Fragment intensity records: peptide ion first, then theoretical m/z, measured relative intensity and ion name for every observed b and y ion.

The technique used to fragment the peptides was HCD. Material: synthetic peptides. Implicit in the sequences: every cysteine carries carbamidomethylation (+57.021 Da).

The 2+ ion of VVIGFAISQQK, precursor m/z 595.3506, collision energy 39
> 147.113 : 100 "y_1"
> 199.144 : 88 "b_2"
> 275.171 : 26 "y_2"
> 403.230 : 14 "y_3"
> 490.262 : 90 "y_4"
> 603.346 : 33 "y_5"
> 674.383 : 63 "y_6"
> 821.452 : 17 "y_7"
> 878.473 : 61 "y_8"
> 991.557 : 37 "y_9"

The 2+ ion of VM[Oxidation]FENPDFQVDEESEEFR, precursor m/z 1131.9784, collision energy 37
> 175.119 : 26 "y_1"
> 247.111 : 100 "b_2"
> 322.187 : 51 "y_2"
> 394.180 : 35 "b_3"
> 451.230 : 19 "y_3"
> 523.222 : 11 "b_4"
> 637.265 : 13 "b_5"
> 667.305 : 35 "y_5"
> 796.347 : 30 "y_6"
> 813.850 : 13 "y_13^2"
> 925.390 : 75 "y_7"
> 1040.417 : 67 "y_8"
> 1139.485 : 42 "y_9"
> 1267.544 : 35 "y_10"
> 1414.612 : 56 "y_11"
> 1626.692 : 69 "y_13"
> 1740.735 : 17 "y_14"

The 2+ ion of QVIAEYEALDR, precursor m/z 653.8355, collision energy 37
> 175.119 : 61 "y_1"
> 228.134 : 35 "b_2"
> 290.146 : 8 "y_2"
> 341.218 : 7 "b_3"
> 403.230 : 8 "y_3"
> 412.255 : 1 "b_4"
> 474.267 : 42 "y_4"
> 603.310 : 23 "y_5"
> 766.373 : 71 "y_6"
> 895.416 : 47 "y_7"
> 966.453 : 100 "y_8"
> 1079.537 : 96 "y_9"
> 1178.605 : 7 "y_10"

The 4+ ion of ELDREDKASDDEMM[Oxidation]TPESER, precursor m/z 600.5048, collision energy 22
> 175.119 : 7 "y_1"
> 309.148 : 48 "y_5^2"
> 359.672 : 10 "y_6^2"
> 391.194 : 8 "y_3"
> 433.190 : 5 "y_7^2"
> 520.236 : 11 "y_4"
> 561.228 : 21 "b_14^3"
> 617.289 : 100 "y_5"
> 702.300 : 53 "b_12^2"
> 718.337 : 27 "y_6"
> 767.820 : 57 "b_13^2"
> 841.338 : 39 "b_14^2"
> 865.372 : 9 "y_7"
> 891.861 : 16 "b_15^2"
> 1044.496 : 6 "b_9"

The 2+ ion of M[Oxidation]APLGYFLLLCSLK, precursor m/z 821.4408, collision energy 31
> 147.113 : 7 "y_1"
> 219.080 : 42 "b_2"
> 260.197 : 4 "y_2"
> 316.133 : 17 "b_3"
> 347.229 : 12 "y_3"
> 429.217 : 7 "b_4"
> 486.238 : 7 "b_5"
> 507.260 : 33 "y_4"
> 620.344 : 34 "y_5"
> 649.301 : 7 "b_6"
> 663.878 : 1 "y_11^2"
> 712.405 : 91 "y_12^2"
> 733.428 : 35 "y_6"
> 747.923 : 5 "y_13^2"
> 796.370 : 2 "b_7"
> 846.512 : 35 "y_7"
> 909.454 : 3 "b_8"
> 993.580 : 64 "y_8"
> 1022.538 : 2 "b_9"
> 1156.643 : 27 "y_9"
> 1213.665 : 100 "y_10"
> 1326.749 : 27 "y_11"
> 1382.685 : 1 "b_12"
> 1423.802 : 76 "y_12"
> 1494.839 : 4 "y_13"

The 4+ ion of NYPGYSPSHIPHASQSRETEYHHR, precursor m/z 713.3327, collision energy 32
> 175.119 : 8 "y_1"
> 278.114 : 11 "b_2"
> 375.166 : 4 "b_3"
> 546.589 : 7 "y_13^3"
> 578.940 : 19 "y_14^3"
> 662.321 : 5 "y_16^3"
> 715.332 : 5 "y_11^2"
> 723.683 : 20 "y_18^3"
> 750.851 : 9 "y_12^2"
> 752.693 : 13 "y_19^3"
> 807.048 : 9 "y_20^3"
> 819.380 : 5 "y_13^2"
> 826.055 : 19 "y_21^3"
> 858.406 : 82 "y_22^3"
> 867.906 : 100 "y_14^2"
> 924.448 : 10 "y_15^2"
> 992.978 : 6 "y_16^2"
> 1085.020 : 13 "y_18^2"

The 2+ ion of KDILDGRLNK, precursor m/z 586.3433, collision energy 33
> 147.113 : 30 "y_1"
> 244.129 : 33 "b_2"
> 261.156 : 5 "y_2"
> 357.213 : 23 "b_3"
> 464.782 : 7 "y_8^2"
> 470.297 : 6 "b_4"
> 513.291 : 8 "b_9^2"
> 522.296 : 24 "y_9^2"
> 530.341 : 7 "y_4"
> 585.324 : 9 "b_5"
> 587.362 : 59 "y_5"
> 702.389 : 69 "y_6"
> 798.447 : 13 "b_7"
> 815.473 : 73 "y_7"
> 928.557 : 61 "y_8"
> 1025.574 : 14 "b_9"
> 1043.584 : 100 "y_9"

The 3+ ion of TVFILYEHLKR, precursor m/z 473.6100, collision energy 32
> 175.119 : 25 "y_1"
> 201.123 : 50 "b_2"
> 277.182 : 9 "y_4^2"
> 303.214 : 11 "y_2"
> 341.703 : 7 "y_5^2"
> 348.192 : 7 "b_3"
> 416.298 : 14 "y_3"
> 423.235 : 40 "y_6^2"
> 461.276 : 1 "b_4"
> 479.777 : 100 "y_7^2"
> 536.319 : 37 "y_8^2"
> 553.357 : 38 "y_4"
> 609.853 : 61 "y_9^2"
> 659.388 : 4 "y_10^2"
> 682.399 : 43 "y_5"
> 845.463 : 69 "y_6"
> 958.547 : 76 "y_7"
> 1071.631 : 4 "y_8"